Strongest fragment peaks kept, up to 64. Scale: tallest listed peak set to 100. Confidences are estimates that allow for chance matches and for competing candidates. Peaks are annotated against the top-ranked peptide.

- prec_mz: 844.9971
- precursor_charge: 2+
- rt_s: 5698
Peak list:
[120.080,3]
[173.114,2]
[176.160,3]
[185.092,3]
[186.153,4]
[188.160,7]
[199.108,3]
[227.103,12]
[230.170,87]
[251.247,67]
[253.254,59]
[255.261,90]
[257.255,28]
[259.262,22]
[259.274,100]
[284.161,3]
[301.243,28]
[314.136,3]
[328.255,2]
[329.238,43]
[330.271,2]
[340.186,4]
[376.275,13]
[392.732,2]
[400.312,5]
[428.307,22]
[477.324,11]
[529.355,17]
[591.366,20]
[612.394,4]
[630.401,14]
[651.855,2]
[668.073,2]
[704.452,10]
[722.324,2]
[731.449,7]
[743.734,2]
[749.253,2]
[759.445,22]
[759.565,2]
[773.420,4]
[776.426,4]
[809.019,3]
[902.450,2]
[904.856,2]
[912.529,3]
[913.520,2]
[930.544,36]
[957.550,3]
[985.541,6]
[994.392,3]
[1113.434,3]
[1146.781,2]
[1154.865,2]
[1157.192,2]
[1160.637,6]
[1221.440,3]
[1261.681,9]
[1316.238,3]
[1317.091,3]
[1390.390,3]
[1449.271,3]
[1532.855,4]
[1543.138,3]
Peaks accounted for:
ion	m/z
whole tag	230.170
a1	301.243
b1	329.238
internal-PEI	340.186
y1	376.275
a2	400.312
b2	428.307
y2	477.324
b3	529.355
y3	591.366
b4-H2O	612.394
b4	630.401
y4	704.452
a5	731.449
b5	759.445
y6-H2O	912.529
y6-NH3	913.520
y6	930.544
a7	957.550
b7	985.541
y8	1160.637
y9	1261.681
Proposed sequence: [TMT6plex]-VVTTEPEINTK[TMT6plex]
Reliability: 99%
Calculated mass: 1687.9762 Da
Mass error: +2.0 ppm
Explained intensity: 44%
Cleavages seen: 9 of 10
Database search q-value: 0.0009
Protein match: Nuclear migration protein nudC (MGAL_10B074680, A0A8B6GXZ3)

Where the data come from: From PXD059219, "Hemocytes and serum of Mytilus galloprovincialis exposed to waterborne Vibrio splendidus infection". Taxonomy: Mytilus galloprovincialis. Proteolysis was carried out with trypsin. Data were collected on LTQ Orbitrap Elite.